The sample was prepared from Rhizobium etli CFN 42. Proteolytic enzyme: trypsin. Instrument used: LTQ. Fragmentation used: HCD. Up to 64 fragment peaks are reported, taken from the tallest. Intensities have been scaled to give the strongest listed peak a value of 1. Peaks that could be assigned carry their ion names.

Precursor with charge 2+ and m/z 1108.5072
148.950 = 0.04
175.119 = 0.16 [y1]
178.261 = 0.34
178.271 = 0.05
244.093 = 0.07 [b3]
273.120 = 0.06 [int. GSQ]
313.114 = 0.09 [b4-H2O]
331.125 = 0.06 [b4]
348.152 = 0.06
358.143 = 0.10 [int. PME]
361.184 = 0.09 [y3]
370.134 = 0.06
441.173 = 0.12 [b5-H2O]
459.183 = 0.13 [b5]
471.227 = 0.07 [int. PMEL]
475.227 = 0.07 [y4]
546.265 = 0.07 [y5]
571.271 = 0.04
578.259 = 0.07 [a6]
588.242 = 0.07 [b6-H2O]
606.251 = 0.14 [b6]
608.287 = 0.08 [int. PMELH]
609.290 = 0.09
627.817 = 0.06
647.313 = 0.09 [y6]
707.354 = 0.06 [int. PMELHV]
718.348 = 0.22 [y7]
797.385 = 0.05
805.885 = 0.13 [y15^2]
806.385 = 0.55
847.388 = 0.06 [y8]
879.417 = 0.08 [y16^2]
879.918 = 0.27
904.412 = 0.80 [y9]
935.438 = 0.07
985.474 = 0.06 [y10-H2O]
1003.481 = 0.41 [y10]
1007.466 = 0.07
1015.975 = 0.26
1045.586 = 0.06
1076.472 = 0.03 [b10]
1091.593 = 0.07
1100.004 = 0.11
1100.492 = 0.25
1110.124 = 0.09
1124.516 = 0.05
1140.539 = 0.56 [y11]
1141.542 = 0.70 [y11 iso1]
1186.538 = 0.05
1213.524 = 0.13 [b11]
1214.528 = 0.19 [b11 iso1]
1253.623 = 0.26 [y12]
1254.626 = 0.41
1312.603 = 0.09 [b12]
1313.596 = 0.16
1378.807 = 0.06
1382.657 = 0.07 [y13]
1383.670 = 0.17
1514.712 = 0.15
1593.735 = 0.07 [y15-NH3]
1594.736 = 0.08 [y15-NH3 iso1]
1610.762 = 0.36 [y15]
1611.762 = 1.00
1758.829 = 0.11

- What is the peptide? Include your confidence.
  {"ADGSQFPMELHVGEATANGER": "99%"}

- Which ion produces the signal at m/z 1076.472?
  What appears at m/z 1076.472 is b10, namely the first 10 residues (ADGSQFPMEL), charge 1+.

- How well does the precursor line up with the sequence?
  A theoretical m/z of 1108.5055 puts the error at +1.6 ppm.

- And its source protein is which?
  Sensor protein FixL (fixL, Q2JYD8), residues 205 to 225.

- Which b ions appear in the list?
  b3, b4, b5, b6, b10, b11 and b12.